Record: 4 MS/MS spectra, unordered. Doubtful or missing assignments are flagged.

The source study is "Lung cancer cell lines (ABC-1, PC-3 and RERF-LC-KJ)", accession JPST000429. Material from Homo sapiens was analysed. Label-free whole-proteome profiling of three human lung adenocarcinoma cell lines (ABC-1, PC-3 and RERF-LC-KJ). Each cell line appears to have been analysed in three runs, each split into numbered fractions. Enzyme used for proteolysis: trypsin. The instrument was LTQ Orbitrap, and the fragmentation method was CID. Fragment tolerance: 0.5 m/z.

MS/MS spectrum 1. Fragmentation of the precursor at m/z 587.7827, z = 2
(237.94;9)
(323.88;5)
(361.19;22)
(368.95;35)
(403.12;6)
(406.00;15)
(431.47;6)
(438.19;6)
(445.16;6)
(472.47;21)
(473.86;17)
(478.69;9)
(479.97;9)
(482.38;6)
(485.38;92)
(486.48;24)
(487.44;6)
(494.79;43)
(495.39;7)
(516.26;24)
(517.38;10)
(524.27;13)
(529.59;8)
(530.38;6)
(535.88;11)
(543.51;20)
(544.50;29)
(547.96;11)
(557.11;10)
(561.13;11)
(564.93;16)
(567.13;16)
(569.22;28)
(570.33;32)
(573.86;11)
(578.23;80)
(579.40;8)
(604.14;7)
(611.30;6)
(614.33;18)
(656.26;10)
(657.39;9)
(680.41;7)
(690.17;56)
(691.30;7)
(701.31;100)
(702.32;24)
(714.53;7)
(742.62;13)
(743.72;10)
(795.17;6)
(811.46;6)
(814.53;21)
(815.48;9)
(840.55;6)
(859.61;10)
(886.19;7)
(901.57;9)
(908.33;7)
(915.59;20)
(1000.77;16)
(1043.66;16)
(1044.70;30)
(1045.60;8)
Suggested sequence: ADC[+71.0371]ISEPVNR, fairly confident, 90%
Identified fragments: b3 at 361.19, y4 at 485.38, y4 13C at 486.48, y8 2+ at 494.79, b5 at 561.13, y5 at 614.33, b6 at 690.17, b6 13C at 691.30, y6 at 701.31, y6 13C at 702.32, y7 at 814.53, y7 13C at 815.48

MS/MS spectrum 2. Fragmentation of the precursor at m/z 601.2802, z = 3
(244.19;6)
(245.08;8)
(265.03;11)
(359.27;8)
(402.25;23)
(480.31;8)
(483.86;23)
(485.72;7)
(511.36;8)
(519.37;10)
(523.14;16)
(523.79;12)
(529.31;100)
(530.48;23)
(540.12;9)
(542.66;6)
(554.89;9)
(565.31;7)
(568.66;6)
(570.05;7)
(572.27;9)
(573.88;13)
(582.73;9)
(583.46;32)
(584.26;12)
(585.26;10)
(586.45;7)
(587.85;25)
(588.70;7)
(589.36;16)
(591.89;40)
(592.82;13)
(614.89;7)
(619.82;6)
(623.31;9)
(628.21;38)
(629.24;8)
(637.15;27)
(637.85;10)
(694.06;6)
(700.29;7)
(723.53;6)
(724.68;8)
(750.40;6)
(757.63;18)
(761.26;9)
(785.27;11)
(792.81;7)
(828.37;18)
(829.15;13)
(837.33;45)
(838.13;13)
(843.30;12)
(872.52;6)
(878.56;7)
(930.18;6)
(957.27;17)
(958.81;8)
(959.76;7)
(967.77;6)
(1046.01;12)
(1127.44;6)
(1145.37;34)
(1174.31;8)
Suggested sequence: VWELSDIDHDGMLDR with an M+1 precursor, doubtful, 30%; DHFRNDTNTQSFYR with an M+1 precursor, doubtful, 5%
The fragments do not clearly separate these candidates.
Identified fragments (top candidate): y11-H2O 2+ at 628.21, y11 2+ at 637.15, y12 2+ at 694.06, y7 or b7 at 843.30

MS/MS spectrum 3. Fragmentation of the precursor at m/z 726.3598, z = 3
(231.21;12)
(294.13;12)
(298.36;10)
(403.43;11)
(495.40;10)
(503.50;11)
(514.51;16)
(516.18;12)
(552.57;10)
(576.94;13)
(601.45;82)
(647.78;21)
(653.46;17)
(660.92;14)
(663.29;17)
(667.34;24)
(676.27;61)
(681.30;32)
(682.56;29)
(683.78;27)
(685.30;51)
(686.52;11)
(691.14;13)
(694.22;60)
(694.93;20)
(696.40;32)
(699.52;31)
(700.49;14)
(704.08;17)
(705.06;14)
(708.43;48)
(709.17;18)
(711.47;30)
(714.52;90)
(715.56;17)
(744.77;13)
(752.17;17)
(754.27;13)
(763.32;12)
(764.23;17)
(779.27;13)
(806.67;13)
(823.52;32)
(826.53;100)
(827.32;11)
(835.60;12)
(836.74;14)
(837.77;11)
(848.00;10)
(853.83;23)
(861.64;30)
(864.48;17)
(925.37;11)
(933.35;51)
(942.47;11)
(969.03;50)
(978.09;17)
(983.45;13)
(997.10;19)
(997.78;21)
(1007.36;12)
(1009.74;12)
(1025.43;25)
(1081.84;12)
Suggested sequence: GAAAAATGQPGTAPAGTPGAPPLAGM[+15.9949], fairly confident, 90%
Precursor error: -0.3 ppm; Intensity explained: 28%; Cleavages seen: 6 of 25
Identified fragments: y3 at 294.13, b7 at 514.51, y6 at 601.45, b17 2+ at 676.27, b9 at 699.52, b9 13C at 700.49, y8-H2O at 711.47, y9 at 826.53, b11-H2O at 835.60, b24-H2O 2+ at 969.03, b24 2+ at 978.09

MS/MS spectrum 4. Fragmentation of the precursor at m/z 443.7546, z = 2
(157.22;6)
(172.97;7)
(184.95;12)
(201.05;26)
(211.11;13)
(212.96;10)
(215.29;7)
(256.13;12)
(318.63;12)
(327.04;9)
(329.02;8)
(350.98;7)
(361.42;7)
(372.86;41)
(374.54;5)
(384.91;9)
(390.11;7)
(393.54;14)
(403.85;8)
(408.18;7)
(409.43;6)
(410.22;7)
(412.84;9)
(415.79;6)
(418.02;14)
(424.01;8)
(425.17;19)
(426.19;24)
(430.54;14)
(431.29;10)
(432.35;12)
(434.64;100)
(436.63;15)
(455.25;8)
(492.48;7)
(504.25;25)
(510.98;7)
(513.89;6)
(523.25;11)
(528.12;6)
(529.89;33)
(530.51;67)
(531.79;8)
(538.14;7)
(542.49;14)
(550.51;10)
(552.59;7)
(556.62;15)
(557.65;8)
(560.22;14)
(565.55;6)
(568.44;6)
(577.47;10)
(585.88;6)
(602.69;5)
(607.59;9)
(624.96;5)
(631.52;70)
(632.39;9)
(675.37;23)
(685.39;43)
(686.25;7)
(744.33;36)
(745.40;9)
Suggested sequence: AAIAQLN[+0.9840]GK, confident, 98%
Precursor error: +3.0 ppm; Intensity explained: 34%; Cleavages seen: 6 of 8
Identified fragments: b3 at 256.13, b4 at 327.04, y7 2+ at 372.86, y8 2+ at 408.18, y4 at 432.35, parent-H2O 2+ at 434.64, b5 at 455.25, y5 at 560.22, b6 at 568.44, y6 at 631.52, y6 13C at 632.39, y7 at 744.33, y7 13C at 745.40